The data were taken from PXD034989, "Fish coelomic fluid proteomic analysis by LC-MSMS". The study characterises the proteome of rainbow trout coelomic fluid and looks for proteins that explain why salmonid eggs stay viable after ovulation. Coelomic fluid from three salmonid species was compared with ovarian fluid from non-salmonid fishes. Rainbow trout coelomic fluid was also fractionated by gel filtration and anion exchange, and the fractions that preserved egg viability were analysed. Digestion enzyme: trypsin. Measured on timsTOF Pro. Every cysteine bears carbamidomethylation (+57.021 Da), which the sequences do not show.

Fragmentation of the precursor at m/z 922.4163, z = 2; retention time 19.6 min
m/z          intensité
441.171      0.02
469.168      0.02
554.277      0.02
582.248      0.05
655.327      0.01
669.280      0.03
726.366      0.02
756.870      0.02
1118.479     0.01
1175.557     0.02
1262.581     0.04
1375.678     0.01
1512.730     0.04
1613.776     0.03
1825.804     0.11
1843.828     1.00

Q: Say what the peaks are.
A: 554.277 -> y4, 655.327 -> y5, 726.366 -> y6, 1175.557 -> y10, 1262.581 -> y11, 1375.678 -> y12, 1512.730 -> y13, 756.870 -> y13^2, 1613.776 -> y14, 469.168 -> b4, 582.248 -> b5, 669.280 -> b6, 1118.479 -> b10, 441.171 -> a4, 1843.828 -> p

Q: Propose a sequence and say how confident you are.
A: DDTHLSSTNFATQHNR
Match confidence: almost certain, 99%

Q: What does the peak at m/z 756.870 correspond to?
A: m/z: 756.870 | Ion: y13^2 | Description: the last 13 residues (HLSSTNFATQHNR), charge 2+